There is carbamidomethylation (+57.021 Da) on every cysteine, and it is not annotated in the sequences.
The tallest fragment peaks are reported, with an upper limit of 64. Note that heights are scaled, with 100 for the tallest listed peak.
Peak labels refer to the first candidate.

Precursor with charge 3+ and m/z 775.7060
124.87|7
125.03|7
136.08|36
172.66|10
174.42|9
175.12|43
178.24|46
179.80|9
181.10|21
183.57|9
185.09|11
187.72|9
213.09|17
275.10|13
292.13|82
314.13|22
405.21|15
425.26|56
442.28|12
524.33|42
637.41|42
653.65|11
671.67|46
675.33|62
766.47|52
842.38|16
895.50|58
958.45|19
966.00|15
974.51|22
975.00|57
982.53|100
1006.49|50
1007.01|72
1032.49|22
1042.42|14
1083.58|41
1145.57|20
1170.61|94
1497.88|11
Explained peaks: y1 at 175.12 | y3 at 425.26 | y4 at 524.33 | y5 at 637.41 | y6 at 766.47 | y7 at 895.50 | y8 at 982.53 | y9 at 1083.58 | y10 at 1170.61 | y19^2 at 1006.49 | b2 at 213.09 | b3 at 314.13 | b11 at 1042.42 | a2 at 185.09
Best candidate: DPTPPM[Oxidation]GSGEGLSTSEELVHLR - confident, 99%
Calculated monoisotopic mass: 2324.0954 Da
Explained intensity: 50%
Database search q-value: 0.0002
Protein match: Transport and Golgi organization protein 11 (LOC113492732, A0A7E5VCY9)
Species: Trichoplusia ni
Observed mass: 2324.096 Da

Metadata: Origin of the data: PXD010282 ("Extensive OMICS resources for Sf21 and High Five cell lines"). The study covers Spodoptera frugiperda and Trichoplusia ni. The sample: strain: High Five; material: cells; extract: tryptic peptides, high pH reversed-phase prefractionated; method: MaxQuant Andromeda peak list, HCD FTMS. Proteolysis was carried out with trypsin. Multiply charged fragments may be listed at their singly charged m/z, since the data were charge-deconvoluted.